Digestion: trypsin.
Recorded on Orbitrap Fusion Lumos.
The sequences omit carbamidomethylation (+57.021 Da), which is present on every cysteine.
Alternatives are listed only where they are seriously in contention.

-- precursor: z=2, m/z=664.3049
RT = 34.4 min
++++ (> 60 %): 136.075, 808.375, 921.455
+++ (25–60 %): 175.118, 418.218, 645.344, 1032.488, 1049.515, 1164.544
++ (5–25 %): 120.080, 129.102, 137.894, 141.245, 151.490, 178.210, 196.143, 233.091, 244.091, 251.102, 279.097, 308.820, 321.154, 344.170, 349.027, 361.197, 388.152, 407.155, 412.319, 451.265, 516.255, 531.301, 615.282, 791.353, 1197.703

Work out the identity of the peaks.
175.118: y1 +R; 361.197: y2 +W; 418.218: y3 +G; 531.301: y4 +L; 645.344: y5 +N; 808.375: y6 +M[Dioxidation]; 921.455: y7 +L; 1049.515: y8 +Q; 1164.544: y9 +D; 279.097: b2 +YD; 407.155: b3 +Q; 344.170: y2-NH3; 791.353: y6-NH3; 1032.488: y8-NH3; 251.102: a2; 244.091: internal DQ; 136.075: imm. Y

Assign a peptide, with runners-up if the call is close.
YDQLM[Dioxidation]NLGWR
Est. probability: 90%
Close rivals: none found

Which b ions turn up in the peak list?
b2 and b3.

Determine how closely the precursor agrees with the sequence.
The m/z calculates to 664.3086, so the error is -5.6 ppm.

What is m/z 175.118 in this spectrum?
The identity of the m/z 175.118 peak is y1: the last residue (R), charge 1+.